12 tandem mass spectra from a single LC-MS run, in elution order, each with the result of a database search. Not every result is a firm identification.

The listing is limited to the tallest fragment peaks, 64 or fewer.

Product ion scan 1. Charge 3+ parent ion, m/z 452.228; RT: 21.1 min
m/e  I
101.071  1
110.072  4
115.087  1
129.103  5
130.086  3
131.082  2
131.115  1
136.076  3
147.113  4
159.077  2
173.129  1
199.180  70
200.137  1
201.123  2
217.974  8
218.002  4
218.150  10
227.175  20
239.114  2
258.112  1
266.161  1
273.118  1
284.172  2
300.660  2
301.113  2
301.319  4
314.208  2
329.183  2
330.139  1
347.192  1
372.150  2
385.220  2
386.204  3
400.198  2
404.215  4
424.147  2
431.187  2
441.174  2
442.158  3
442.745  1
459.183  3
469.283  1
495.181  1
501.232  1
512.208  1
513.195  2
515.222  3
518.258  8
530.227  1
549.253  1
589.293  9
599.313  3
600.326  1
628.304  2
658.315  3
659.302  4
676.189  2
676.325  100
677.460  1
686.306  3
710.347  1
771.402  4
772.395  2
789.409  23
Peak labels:
147.113	y1 +K
284.172	y2 +H
385.220	y3 +T
599.313	y5 +DV
400.198	b3 +DQR
515.222	b4 +D
258.112	b4++
628.304	b5 +L
129.103	y1-H2O
130.086	y1-NH3
266.161	y2-H2O
710.347	y6-NH3
101.071	imm. Q
110.072	imm. H
Assignment: DQRDLQDVTHK, probability 90%
Matched intensity: 10%
Observed mass: 1353.662 Da
Stretches of unproven order: D1-R3, D7-V8
Probable second peptide in the scan: ILSANGEAK, 2+, precursor 451.75. Ions: y2 218.150, b2 227.175, b3 314.208, y3 347.192, y4 404.215, y5 518.258, y6 589.293, y7 676.325, y8 789.409

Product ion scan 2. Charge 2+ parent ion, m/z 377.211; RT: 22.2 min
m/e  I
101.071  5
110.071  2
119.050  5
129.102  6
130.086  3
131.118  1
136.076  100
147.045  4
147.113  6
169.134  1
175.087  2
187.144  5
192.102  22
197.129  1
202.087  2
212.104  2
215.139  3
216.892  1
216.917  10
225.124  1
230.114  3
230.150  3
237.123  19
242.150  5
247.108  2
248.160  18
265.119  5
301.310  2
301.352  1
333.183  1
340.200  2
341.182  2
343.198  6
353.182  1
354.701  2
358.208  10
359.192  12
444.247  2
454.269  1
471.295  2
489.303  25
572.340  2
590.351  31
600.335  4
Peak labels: no ion series assigned
Assignment: unidentified
Observed mass: 752.407 Da

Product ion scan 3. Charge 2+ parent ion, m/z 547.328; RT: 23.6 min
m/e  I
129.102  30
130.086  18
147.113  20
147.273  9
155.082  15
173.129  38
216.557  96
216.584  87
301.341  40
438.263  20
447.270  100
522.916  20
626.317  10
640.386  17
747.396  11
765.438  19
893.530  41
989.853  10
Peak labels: no ion series assigned
Assignment: no reliable match
Observed mass: 1092.641 Da

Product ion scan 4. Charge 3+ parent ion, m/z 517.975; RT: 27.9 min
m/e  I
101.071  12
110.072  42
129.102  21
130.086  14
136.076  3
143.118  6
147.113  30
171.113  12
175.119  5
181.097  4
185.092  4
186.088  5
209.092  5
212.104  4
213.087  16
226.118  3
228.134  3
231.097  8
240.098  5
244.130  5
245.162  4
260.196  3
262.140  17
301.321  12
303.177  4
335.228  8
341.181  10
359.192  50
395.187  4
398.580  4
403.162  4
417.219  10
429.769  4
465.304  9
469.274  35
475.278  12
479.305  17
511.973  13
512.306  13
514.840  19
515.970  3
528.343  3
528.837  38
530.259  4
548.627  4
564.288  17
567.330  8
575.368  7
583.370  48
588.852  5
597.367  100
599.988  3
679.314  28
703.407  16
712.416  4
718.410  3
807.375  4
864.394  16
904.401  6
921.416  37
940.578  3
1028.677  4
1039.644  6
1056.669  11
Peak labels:
147.113	y1 +K
262.140	y2 +D
359.192	y3 +P
429.769	b7++
479.305	b8++ +V
1056.669	b9 +V
528.837	b9++
597.367	b10++ +H
703.407	b12++ +PD
129.102	y1-H2O
130.086	y1-NH3
244.130	y2-H2O
341.181	y3-H2O
718.410	y12-NH3++
940.578	b8-NH3
1039.644	b9-NH3
588.852	b10-NH3++
1028.677	a9
511.973	parent-H2O+++
185.092	int. PD-CO
213.087	int. PD
110.072	imm. H
136.076	imm. Y
512.306	parent-H2O+++ 13C
Assignment: VYRRAVLVVHPDK, probability 99%
Matched intensity: 53%
Observed mass: 1550.903 Da
Stretches of unproven order: V1-L7
Probable second peptide in the scan: LGGQDFNQR, 2+, precursor 517.75. Ions: b2 171.113, y1 175.119, b3 228.134, y2 303.177, y3 417.219, y4 564.288, y5 679.314, y6 807.375, y7 864.394, y8 921.416

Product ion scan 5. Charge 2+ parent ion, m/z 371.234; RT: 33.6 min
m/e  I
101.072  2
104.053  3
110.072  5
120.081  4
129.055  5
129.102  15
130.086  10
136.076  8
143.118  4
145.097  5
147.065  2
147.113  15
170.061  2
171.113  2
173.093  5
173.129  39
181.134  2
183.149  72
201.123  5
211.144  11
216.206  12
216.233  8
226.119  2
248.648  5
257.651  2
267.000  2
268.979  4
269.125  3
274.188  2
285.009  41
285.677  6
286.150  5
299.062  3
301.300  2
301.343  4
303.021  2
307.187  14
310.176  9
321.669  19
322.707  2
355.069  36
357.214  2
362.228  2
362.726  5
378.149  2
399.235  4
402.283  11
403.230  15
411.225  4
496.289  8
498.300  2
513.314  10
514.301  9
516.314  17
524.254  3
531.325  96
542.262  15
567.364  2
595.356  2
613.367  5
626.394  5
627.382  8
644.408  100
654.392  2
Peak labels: no ion series assigned
Assignment: no confident match
Observed mass: 740.453 Da

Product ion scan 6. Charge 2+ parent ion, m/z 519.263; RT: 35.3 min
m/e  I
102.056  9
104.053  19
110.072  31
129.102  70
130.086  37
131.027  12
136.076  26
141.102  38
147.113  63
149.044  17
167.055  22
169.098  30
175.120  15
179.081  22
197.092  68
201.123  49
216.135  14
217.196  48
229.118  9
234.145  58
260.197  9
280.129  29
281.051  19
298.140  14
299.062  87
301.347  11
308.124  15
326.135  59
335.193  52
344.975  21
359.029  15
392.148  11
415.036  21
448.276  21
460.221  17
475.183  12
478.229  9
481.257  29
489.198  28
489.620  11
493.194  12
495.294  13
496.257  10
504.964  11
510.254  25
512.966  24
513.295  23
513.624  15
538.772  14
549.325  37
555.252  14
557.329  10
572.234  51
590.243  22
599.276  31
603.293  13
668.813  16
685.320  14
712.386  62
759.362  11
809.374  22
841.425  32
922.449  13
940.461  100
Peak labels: no ion series assigned
Assignment: no peptide assigned
Observed mass: 1036.511 Da

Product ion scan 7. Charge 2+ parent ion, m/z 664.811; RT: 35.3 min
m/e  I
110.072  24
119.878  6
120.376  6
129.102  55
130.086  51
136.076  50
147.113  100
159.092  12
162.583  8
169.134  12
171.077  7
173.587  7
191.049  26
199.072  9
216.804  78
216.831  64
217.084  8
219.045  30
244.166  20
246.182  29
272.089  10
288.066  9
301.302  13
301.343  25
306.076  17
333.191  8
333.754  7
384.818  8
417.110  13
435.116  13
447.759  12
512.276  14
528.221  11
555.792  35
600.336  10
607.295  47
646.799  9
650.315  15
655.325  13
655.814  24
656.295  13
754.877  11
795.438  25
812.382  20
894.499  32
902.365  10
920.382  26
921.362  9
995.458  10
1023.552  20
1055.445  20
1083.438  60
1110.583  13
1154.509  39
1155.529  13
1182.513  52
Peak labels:
147.113	y1 +K
246.182	y2 +V
795.438	y6
894.499	y7 +V
447.759	y7++
1023.552	y8 +E
512.276	y8++
1110.583	y9 +S
555.792	y9++
607.295	y10++ +C
219.045	b2 +DC
306.076	b3 +S
435.116	b4 +E
920.382	b8
1083.438	b9 +Y
1182.513	b10 +V
129.102	y1-H2O
130.086	y1-NH3
288.066	b3-H2O
417.110	b4-H2O
902.365	b8-H2O
191.049	a2
1055.445	a9
655.814	parent-H2O++
656.295	parent-NH3++
199.072	int. SE-H2O
217.084	int. SE
136.076	imm. Y
Assignment: DCSEVERTYVK, probability 99%
Matched intensity: 63%
Observed mass: 1327.607 Da
Stretches of unproven order: E6-T8

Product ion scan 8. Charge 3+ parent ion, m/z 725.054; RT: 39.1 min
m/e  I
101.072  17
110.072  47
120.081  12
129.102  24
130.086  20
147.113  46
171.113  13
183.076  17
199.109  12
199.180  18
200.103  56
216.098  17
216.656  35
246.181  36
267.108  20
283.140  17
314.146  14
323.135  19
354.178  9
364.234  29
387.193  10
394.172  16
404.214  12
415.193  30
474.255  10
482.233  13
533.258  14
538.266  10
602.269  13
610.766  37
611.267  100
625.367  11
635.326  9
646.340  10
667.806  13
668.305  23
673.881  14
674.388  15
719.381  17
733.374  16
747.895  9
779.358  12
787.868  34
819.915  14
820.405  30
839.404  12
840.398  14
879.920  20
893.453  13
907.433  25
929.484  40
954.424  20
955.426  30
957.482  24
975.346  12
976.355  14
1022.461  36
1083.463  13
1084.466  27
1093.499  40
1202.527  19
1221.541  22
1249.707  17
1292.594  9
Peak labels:
147.113	y1 +K
404.214	y7++
635.326	b12++
747.895	b14++ +PQ
819.915	b16++ +SG
893.453	b17++ +F
957.482	b18++ +Q
129.102	y1-H2O
130.086	y1-NH3
719.381	parent-NH3+++
101.072	imm. Q
120.081	imm. F
Assignment: RTVVAQSRGQEGPQSGFQLK, probability 90%
Matched intensity: 16%
Observed mass: 2172.140 Da
Stretches of unproven order: R1-G12, S15-G16
Probable second peptide in the scan: AQNTPSPGQAQADSSSLEQEK, 3+, precursor 725.00. Ions: b2 200.103, b3 314.146, b4 415.193, y4 533.258, y5 646.340, y6 733.374, y7 820.405, y8 907.433, y9 1022.461, y10 1093.499, y12 1292.594

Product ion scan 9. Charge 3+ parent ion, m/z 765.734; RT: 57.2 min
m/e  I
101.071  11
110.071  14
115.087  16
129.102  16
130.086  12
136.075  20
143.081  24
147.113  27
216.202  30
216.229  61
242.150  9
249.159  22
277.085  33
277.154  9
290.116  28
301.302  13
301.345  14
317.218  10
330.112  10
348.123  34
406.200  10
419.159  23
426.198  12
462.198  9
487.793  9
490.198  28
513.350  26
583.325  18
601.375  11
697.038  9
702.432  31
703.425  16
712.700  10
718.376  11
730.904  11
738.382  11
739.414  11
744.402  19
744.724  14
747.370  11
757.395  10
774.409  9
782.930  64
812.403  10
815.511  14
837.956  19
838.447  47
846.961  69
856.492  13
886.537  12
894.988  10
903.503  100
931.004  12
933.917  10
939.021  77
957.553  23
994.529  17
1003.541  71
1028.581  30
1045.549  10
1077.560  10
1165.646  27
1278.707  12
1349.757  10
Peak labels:
147.113	y1 +K
513.350	y4 +PLR
856.492	y7 +SQQ
957.553	y8 +T
1028.581	y9 +A
1165.646	y10 +H
583.325	y10++
1349.757	y12 +AL
739.414	y13++ +Q
782.930	y14++ +S
846.961	y15++ +Q
903.503	y16++ +L
939.021	y17++ +A
1003.541	y18++ +E
718.376	y19+++ +M[Oxidation]
143.081	b2 +AA
290.116	b3 +M[Oxidation]
419.159	b4 +E
490.198	b5 +A
129.102	y1-H2O
130.086	y1-NH3
730.904	y13-NH3++
837.956	y15-H2O++
838.447	y15-NH3++
894.988	y16-NH3++
994.529	y18-H2O++
426.198	b5-CH4SO
115.087	a2
462.198	a5
744.402	parent-CH4SO+++
242.150	int. LQ
277.085	int. M[Oxidation]E
330.112	int. AM[Oxidation]E-H2O
348.123	int. AM[Oxidation]E
101.071	imm. Q
110.071	imm. H
Assignment: AAM[Oxidation]EALQSQALHATSQQPLRK, probability 99%
Matched intensity: 70%
Observed mass: 2294.180 Da
Stretches of unproven order: A10-L11, S15-Q17, P18-R20

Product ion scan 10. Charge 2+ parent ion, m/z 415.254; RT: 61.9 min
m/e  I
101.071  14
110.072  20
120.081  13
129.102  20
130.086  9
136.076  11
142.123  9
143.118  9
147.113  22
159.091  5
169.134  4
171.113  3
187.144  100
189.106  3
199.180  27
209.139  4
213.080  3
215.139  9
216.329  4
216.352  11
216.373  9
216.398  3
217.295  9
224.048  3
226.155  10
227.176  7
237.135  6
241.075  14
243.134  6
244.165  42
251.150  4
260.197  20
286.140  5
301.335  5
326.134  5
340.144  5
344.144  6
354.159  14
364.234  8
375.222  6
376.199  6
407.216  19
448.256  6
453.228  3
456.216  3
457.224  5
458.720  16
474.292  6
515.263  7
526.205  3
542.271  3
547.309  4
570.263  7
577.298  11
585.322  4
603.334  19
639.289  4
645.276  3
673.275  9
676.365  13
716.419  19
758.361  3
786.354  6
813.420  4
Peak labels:
147.113	y1 +K
260.197	y2 +L
375.222	y3 +D
474.292	y4 +V
603.334	y5 +E
716.419	y6 +L
227.176	b2 +IL
129.102	y1-H2O
130.086	y1-NH3
585.322	y5-H2O
199.180	a2
326.134	int. EVD-H2O
344.144	int. EVD
Assignment: ILEVDLK, probability 98%
Matched intensity: 26%
Observed mass: 828.493 Da
Stretches of unproven order: none

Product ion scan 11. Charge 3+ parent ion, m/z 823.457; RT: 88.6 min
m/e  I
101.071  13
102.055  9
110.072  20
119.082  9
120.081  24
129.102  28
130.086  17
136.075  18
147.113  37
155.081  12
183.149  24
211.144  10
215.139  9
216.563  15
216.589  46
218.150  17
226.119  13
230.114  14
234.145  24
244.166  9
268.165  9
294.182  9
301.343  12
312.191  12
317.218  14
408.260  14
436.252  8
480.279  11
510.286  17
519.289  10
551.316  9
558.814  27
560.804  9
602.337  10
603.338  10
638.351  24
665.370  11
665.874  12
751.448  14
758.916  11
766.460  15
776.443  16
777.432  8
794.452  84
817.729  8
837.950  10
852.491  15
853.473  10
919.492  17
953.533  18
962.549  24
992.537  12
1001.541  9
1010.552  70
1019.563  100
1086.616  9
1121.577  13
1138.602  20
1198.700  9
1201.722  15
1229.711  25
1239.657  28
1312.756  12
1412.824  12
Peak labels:
147.113	y1 +K
218.150	y2 +A
317.218	y3 +V
480.279	y4 +Y
551.316	y5 +A
638.351	y6 +S
751.448	y7 +I
852.491	y8 +T
953.533	y9 +T
1010.552	y10 +G
1138.602	y11 +Q
1239.657	y12 +T
837.950	y17++
794.452	b7
962.549	b9 +PA
1019.563	b10 +G
510.286	b10++
558.814	b11++ +P
1229.711	b12 +I
665.874	b13++ +T
129.102	y1-H2O
130.086	y1-NH3
992.537	y10-H2O
1121.577	y11-NH3
560.804	y11-H2O++
776.443	b7-H2O
777.432	b7-NH3
1001.541	b10-H2O
1312.756	b13-H2O
102.055	a1
766.460	a7
155.081	int. GP
183.149	int. IP-CO
211.144	int. IP
215.139	int. IT
226.119	int. QP
230.114	int. TQ
268.165	int. GPI
294.182	int. PIT-H2O
312.191	int. PIT
436.252	int. PAGPI
101.071	imm. Q
136.075	imm. Y
Assignment: EGQPRLIPAGPITQGTTISAYVAK, probability 99%
Matched intensity: 74%
Observed mass: 2467.349 Da
Stretches of unproven order: E1-I7, P8-A9

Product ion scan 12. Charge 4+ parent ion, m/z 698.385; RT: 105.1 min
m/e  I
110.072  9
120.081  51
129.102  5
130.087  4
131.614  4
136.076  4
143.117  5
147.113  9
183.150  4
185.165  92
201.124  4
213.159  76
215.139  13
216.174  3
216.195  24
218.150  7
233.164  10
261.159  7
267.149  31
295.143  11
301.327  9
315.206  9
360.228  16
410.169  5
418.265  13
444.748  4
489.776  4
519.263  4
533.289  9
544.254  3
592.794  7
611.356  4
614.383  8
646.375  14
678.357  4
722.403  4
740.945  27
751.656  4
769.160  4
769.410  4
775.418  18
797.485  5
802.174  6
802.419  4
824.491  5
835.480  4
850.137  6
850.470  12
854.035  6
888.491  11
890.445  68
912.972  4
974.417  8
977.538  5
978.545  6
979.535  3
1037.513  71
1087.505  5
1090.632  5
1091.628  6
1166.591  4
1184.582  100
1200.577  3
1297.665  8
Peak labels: no ion series assigned
Assignment: unassigned
Observed mass: 2789.511 Da
Several fragments fit a peptide of similar m/z: ARQAAPCVLFFDELDSIAK, 3+, precursor 698.69. Ions: y1 147.113, y2 218.150, y4 418.265, y5 533.289, y6 646.375, y7 775.418, y8 890.445, y9 1037.513, y10 1184.582, y11 1297.665

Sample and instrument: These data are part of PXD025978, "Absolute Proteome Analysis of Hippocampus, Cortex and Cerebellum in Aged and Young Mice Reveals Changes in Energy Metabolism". This sample is of Mus musculus origin. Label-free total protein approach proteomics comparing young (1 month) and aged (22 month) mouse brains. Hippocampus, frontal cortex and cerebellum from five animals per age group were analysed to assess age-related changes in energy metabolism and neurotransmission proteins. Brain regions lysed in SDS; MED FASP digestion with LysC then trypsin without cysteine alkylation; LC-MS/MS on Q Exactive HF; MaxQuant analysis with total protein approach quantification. Conditions of this sample: strain: C57BL/10J; extract: SDS lysate, MED FASP LysC and trypsin digest. Proteins were proteolysed with trypsin. Fragmentation: HCD; instrument: Q Exactive HF.